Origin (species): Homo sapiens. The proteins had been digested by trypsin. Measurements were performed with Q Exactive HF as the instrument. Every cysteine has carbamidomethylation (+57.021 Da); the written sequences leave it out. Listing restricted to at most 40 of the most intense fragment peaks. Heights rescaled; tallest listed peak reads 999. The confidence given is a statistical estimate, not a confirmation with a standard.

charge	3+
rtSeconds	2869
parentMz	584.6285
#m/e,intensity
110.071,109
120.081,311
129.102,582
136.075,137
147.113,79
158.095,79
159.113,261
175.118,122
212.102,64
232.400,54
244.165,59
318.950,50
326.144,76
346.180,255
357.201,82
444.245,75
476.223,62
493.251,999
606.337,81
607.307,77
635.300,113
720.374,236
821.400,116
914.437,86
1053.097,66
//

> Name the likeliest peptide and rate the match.
1. SVKEYVDPNNIFGNR - very strong

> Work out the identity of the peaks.
175.118 y1
346.180 y3
493.251 y4
606.337 y5
720.374 y6
444.245 b4
607.307 b5
821.400 b7
158.095 y1-NH3
476.223 y4-NH3
914.437 y8-NH3
159.113 a2
212.102 int. PN
326.144 int. PNN
120.081 imm(F)
136.075 imm(Y)

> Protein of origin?
Alkyldihydroxyacetonephosphate synthase, peroxisomal (AGPS, O00116), residues 641 to 655.

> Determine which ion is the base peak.
m/z 493.251 corresponds to y4, i.e. the last 4 residues (FGNR), charge 1+.